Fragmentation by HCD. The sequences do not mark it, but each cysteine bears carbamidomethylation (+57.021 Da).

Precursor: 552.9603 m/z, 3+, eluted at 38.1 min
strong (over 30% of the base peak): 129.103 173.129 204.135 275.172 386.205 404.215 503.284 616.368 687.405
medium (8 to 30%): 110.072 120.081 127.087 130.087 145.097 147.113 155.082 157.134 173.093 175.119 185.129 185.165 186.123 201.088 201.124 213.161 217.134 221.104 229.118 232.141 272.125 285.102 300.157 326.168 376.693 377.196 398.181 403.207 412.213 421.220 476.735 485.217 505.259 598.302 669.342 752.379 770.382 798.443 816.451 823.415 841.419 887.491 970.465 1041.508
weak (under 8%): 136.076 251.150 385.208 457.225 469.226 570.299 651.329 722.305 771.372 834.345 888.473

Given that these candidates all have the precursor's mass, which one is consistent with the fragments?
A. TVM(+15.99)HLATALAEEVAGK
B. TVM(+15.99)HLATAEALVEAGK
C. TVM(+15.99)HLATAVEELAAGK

Pick B, TVM(+15.99)HLATAEALVEAGK.

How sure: near certain, 99%
Identified fragments: Imm-H 110.072, y1-H2O 129.103, y1-NH3 130.087, AT-CO internal 145.097, y1 147.113, AT-H2O internal 155.082, LA-CO internal 157.134, AT internal 173.093, a2 173.129, LA internal 185.129, LV-CO internal 185.165, y2-H2O 186.123, AE internal 201.088, b2 201.124, y2 204.135, LV internal 213.161, VE internal 229.118, HL internal 251.150, AEA internal 272.125, y3 275.172, M(+15.99)H internal 285.102, VEA internal 300.157, b6-H2O++ 326.168, b7-H2O++ 376.693, AEAL internal 385.208, y4-H2O 386.205, y4 404.215, b8-H2O++ 412.213, b8++ 421.220, a4 457.225, M(+15.99)HLA internal 469.226, b9-H2O++ 476.735, b4 485.217, y5 503.284, b5 598.302, y6 616.368, b6-H2O 651.329, b6 669.342, y7 687.405, b7-H2O 752.379, b7 770.382, y8-H2O 798.443, y8 816.451, b8-H2O 823.415, b8 841.419, y9 887.491, b9 970.465, b10 1041.508